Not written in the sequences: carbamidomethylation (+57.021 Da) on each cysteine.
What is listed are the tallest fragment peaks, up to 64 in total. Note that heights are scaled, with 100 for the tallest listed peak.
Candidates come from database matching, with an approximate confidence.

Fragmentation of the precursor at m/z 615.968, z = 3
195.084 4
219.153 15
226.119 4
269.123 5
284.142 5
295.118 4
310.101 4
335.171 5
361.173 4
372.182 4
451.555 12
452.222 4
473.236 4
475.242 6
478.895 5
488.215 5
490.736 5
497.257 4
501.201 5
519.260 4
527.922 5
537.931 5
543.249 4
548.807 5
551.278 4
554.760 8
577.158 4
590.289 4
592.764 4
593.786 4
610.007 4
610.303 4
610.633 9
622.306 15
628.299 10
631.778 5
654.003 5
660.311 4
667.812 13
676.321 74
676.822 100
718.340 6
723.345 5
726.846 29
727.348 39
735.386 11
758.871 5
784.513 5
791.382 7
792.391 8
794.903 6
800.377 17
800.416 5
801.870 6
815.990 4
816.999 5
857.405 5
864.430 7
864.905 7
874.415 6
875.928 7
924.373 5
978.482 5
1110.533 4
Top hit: VFFTPFENEIFHYR
ID confidence: confident
Modified residues: none; Elemental formula: C91H120N20O22; Calculated monoisotopic mass: 1844.8886 Da; Share of listed intensity explained: 57%; Bonds covered: 8 of 13; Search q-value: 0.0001; Neutral mass: 1844.882 Da; Stretches of unproven order: V1-F2, P5-E7, H12-R14
Fragment ions: y3 at 475.24, internal-PFEN at 488.22, y4 at 622.31, y10-NH3^2+ at 667.81, y10^2+ at 676.32, y10^2+ isotope at 676.82, y11-NH3^2+ at 718.34, y11^2+ at 726.85, y11^2+ isotope at 727.35, y5 at 735.39, y12-H2O^2+ at 791.38, y12^2+ at 800.38, y6 at 864.43, y13-H2O^2+ at 864.91, y7 at 978.48

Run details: The sample derives from Flavobacterium sp. F52. The sample: strain: DSM2064 (UW101); material: whole cells; medium: minimal A medium with glucose. The proteins had been digested by trypsin. Which instrument? Orbitrap Fusion.